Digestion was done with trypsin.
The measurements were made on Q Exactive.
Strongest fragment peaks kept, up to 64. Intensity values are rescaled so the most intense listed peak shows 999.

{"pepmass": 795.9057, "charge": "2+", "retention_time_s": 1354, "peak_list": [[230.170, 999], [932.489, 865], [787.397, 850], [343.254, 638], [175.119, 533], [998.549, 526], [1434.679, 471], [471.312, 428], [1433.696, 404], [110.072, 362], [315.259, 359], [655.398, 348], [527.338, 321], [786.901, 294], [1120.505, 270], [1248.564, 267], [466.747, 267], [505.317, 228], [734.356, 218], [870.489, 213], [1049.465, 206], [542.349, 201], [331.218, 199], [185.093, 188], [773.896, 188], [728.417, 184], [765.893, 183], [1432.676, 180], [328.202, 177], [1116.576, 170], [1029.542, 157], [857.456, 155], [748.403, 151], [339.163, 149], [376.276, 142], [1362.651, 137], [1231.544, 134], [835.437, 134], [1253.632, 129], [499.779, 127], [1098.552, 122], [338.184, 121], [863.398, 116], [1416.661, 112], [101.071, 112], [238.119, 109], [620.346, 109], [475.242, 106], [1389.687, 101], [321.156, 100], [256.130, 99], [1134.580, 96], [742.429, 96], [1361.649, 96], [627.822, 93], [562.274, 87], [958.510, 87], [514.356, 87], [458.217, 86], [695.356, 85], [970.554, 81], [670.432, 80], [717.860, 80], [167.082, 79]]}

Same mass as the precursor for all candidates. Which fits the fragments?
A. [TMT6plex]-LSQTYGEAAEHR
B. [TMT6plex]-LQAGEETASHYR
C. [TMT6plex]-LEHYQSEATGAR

B fits best.

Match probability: 99%
Annotated peaks:
175.119,y1 +R
338.184,y2 +Y
475.242,y3 +H
562.274,y4 +S
734.356,y6 +TA
863.398,y7 +E
1049.465,y9 +GE
1120.505,y10 +A
1248.564,y11 +Q
343.254,b1 +[TMT6plex]-L
471.312,b2 +Q
542.349,b3 +A
728.417,b5 +GE
857.456,b6 +E
958.510,b7 +T
1029.542,b8 +A
1116.576,b9 +S
1253.632,b10 +H
321.156,y2-NH3
458.217,y3-NH3
1231.544,y11-NH3
1098.552,b9-H2O
315.259,a1
514.356,a3
786.901,parent-H2O++
787.397,parent-NH3++
101.071,imm(Q)
110.072,imm(H)
230.170,tag ion